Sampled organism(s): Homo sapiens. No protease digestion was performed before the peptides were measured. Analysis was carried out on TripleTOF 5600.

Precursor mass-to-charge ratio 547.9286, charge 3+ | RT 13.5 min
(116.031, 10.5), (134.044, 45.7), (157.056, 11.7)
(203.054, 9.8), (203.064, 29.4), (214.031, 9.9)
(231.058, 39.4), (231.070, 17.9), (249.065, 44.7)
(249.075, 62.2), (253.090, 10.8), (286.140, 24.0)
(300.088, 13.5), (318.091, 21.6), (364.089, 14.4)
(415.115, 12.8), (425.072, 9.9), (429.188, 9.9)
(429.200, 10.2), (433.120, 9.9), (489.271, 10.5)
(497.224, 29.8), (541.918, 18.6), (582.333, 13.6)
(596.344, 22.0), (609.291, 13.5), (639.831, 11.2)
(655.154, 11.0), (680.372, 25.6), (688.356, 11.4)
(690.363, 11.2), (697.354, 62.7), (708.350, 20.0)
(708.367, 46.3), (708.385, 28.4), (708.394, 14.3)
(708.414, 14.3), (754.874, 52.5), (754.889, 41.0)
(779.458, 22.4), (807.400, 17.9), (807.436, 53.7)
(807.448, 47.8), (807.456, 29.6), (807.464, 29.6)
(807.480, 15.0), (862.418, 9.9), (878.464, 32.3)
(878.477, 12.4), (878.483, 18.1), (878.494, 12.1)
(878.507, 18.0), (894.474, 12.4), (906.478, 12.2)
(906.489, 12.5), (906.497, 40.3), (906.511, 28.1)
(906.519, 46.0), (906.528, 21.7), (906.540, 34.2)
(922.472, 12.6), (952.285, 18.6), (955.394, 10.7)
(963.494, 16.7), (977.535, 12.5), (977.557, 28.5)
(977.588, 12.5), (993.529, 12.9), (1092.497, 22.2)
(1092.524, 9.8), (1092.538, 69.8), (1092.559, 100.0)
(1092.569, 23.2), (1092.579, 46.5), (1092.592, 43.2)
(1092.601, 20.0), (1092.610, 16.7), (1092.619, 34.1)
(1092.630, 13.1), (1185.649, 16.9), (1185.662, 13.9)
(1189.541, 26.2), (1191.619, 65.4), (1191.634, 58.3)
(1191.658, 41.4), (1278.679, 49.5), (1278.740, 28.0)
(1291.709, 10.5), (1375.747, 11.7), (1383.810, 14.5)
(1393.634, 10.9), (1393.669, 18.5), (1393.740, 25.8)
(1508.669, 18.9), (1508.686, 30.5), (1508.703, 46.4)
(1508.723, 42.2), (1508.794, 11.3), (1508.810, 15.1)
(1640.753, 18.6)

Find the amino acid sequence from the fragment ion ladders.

The precursor appears at m/z 547.9286 with charge 3+; its neutral mass is 1640.764 Da.

y ions: C-terminus first, starting mass water plus a proton (19.018):
y1 134.044: +115.026 = D
y2 249.075: +115.031 = D
y3 364.089: +115.014 = D
MH+ - last y ion: 1277.68 = a gap (residues unknown)

Here is the b series, read from the N-terminus and starting from a proton (1.007):
b 708.367: +707.360 = a gap (residues unknown)
b 807.436: +99.069 = V
b 906.511: +99.075 = V
b 977.535: +71.024 = A
b 1092.569: +115.034 = D
b 1191.634: +99.065 = V
b 1278.679: +87.045 = S
b 1508.723: +230.044 = perhaps D + D
How far from the last b ion to MH+ minus water? 115.04 = D

Sequence with mass gaps: <707.360>VVADVSDDD.

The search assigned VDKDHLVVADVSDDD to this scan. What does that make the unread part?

The gap of 707.360 is VDKDHL, calculated 707.360.
The whole peptide comes to 1640.753 Da, against 1640.764 measured.

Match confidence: 0.99
Assignments:
| m/z | ion |
|---|---|
| 697.354 | b13++ |
| 249.075 | y2 |
| 1191.634 | b11 |
| 807.436 | b7 |
| 754.874 | b14++ |
| 1278.679 | b12 |
| 708.367 | b6 |
| 134.044 | y1 |
| 1508.723 | b14 |
| 231.058 | y2-H2O |
| 906.511 | b8 |
| 680.372 | a6 |
| 286.140 | VAD internal |
| 1092.569 | b10 |
| 596.344 | b11++ |
| 318.091 | SDD internal |
| 541.918 | precursor-H2O+++ |
| 1393.669 | b13 |
| 878.507 | a8 |
| 364.089 | y3 |
| 300.088 | SDD-H2O internal |
| 977.535 | b9 |
| 688.356 | b13-H2O++ |
| 639.831 | b12++ |
| 690.363 | b6-H2O |
| 116.031 | y1-H2O |
| 489.271 | b9++ |
| 433.120 | y4-H2O |